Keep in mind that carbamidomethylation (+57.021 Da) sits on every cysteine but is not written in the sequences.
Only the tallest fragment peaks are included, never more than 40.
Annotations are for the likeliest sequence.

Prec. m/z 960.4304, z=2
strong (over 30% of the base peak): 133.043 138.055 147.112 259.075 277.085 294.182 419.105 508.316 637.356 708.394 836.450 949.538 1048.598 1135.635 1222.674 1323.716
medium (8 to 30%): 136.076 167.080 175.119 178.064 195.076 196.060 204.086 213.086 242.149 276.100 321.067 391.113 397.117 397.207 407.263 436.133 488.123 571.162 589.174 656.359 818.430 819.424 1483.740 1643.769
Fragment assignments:
- y1 +K, 147.112
- y2 +F, 294.182
- y3 +L, 407.263
- y4 +T, 508.316
- y5 +E, 637.356
- y6 +A, 708.394
- y7 +Q, 836.450
- y8 +L, 949.538
- y9 +V, 1048.598
- y10 +S, 1135.635
- y11 +S, 1222.674
- y12 +T, 1323.716
- y13 +C, 1483.740
- y14 +C, 1643.769
- b2 +EM[Oxidation], 277.085
- y7-18, 818.430
- y7-17, 819.424
- b2-64, 213.086
- b2-18, 259.075
- b3-18, 419.105
- internal-LQ, 242.149
- internal-CC, 321.067
- C(cam) immonium, 133.043
Best match: EM[Oxidation]CCTSSVLQAETLFK
Confidence in the match: high
Alternative assignments: -
Molecular formula: C79H130N20O29S3
Mass error: -0.6 ppm
Cleavages seen: 14 of 15
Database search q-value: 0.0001
Precursor neutral mass: 1918.846 Da

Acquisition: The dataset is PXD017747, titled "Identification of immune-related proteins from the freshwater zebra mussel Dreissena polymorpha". Taxonomy: Dreissena polymorpha. The peptides come from proteins digested with trypsin. The spectra were recorded on Q Exactive HF.